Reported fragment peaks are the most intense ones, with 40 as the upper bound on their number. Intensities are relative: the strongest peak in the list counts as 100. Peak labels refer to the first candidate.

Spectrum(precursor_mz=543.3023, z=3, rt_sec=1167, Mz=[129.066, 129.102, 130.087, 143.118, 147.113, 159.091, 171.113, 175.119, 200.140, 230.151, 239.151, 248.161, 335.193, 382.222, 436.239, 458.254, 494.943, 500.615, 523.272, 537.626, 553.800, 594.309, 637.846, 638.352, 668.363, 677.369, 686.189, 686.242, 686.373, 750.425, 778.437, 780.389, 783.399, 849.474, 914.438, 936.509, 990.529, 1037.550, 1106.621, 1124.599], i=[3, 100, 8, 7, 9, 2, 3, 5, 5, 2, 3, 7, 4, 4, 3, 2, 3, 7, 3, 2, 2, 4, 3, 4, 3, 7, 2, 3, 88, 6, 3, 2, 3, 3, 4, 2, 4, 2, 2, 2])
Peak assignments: y1 +K (147.113); y2 +T (248.161); y3 +S (335.193); y4 +T (436.239); y5 +S (523.272); y6 +A (594.309); y7 +W (780.389); y9 +PL (990.529); y11^2+ +QR (637.846); y12^2+ +P (686.373); y13^2+ +K (750.425); y13^3+ (500.615); b2 +GA (129.066); y1-H2O (129.102); y1-NH3 (130.087); y2-H2O (230.151); y12-H2O^2+ (677.369); b3-H2O (239.151); b12-H2O^2+ (638.352); prec-NH3^3+ (537.626); int. AK (200.140); int. PQR (382.222); int. PQRPLW (778.437); immonium W (159.091)
Candidate: GAKPQRPLWASTSTK
ID confidence: confident
Bond coverage: 11 of 14 | Organism: Frankia alni | Precursor neutral mass: 1626.885 Da

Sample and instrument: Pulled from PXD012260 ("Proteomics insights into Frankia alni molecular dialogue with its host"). Sample organism: Frankia alni ACN14a. Recorded for this sample: strain: ACN14a. Proteins were proteolysed with trypsin. Mass spectrometer: Q Exactive.